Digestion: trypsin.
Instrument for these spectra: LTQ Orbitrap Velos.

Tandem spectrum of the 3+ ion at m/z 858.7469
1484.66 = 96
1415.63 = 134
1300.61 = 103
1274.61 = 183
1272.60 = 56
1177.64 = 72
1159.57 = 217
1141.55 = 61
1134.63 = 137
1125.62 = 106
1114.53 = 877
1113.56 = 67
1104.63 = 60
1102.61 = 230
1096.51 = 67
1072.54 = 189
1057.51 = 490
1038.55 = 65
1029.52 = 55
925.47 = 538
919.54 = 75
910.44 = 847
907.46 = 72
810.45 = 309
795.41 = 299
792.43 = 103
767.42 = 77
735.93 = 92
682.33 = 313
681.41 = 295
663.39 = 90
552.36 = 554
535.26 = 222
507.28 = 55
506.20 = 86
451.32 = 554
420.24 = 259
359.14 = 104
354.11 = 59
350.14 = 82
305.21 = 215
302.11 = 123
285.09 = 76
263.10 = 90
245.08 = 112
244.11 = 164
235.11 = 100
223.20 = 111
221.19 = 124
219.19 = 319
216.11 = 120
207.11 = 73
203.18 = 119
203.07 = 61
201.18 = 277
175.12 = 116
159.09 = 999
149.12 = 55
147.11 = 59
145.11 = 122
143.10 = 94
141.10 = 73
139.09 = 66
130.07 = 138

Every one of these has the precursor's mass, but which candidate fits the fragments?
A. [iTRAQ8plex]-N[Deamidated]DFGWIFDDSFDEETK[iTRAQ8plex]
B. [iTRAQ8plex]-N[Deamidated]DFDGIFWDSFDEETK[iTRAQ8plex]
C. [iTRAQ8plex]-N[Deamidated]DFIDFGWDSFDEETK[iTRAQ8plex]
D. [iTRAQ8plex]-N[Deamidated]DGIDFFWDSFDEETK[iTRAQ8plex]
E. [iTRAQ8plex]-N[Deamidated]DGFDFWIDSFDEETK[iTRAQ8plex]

C, that is, [iTRAQ8plex]-N[Deamidated]DFIDFGWDSFDEETK[iTRAQ8plex]. Ion types: b and y; matched: 13 for A, 14 for B, 17 for C, 13 for D and 12 for E.

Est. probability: 0.99
Identified fragments: 451.32: y1 +K[iTRAQ8plex]; 552.36: y2 +T; 681.41: y3 +E; 810.45: y4 +E; 925.47: y5 +D; 1072.54: y6 +F; 1159.57: y7 +S; 1274.61: y8 +D; 420.24: b1 +[iTRAQ8plex]-N[Deamidated]; 535.26: b2 +D; 682.33: b3 +F; 795.41: b4 +I; 910.44: b5 +D; 1057.51: b6 +F; 1114.53: b7 +G; 1300.61: b8 +W; 1415.63: b9 +D; 663.39: y3-H2O; 792.43: y4-H2O; 907.46: y5-H2O; 1141.55: y7-H2O; 1096.51: b7-H2O; 1484.66: b10-H2O; 767.42: a4; 1029.52: a6; 203.07: int DS; 207.11: int SF-CO; 216.11: int GW-CO; 235.11: int SF; 244.11: int GW; 245.08: int DE; 263.10: int DF; 302.11: int WD; 350.14: int DSF; 359.14: int GWD; 506.20: int DFGW; 159.09: imm W; 305.21: cleaved tag